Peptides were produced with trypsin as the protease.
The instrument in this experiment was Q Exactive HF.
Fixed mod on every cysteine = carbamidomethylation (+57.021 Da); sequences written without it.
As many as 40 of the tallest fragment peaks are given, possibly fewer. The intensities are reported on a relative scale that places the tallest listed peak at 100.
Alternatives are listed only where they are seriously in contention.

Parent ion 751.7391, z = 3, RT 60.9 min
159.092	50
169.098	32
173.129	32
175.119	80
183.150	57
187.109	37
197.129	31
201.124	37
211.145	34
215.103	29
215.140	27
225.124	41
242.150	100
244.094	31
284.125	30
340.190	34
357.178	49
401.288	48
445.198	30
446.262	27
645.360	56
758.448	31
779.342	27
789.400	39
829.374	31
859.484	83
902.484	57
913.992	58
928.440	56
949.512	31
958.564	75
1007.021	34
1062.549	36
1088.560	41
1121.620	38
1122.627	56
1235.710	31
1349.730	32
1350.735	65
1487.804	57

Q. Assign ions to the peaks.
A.
175.119,y1 +R
401.288,y3 +IL
645.360,y5 +ED
758.448,y6 +L
859.484,y7 +T
958.564,y8 +V
1121.620,y9 +Y
1349.730,y11 +DL
242.150,b2 +IQ
357.178,b3 +D
225.124,b2-NH3
284.125,internal DAP
340.190,internal PIE

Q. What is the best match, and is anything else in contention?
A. IQDAPIEHDLYVTLEDILR (confident, 99%)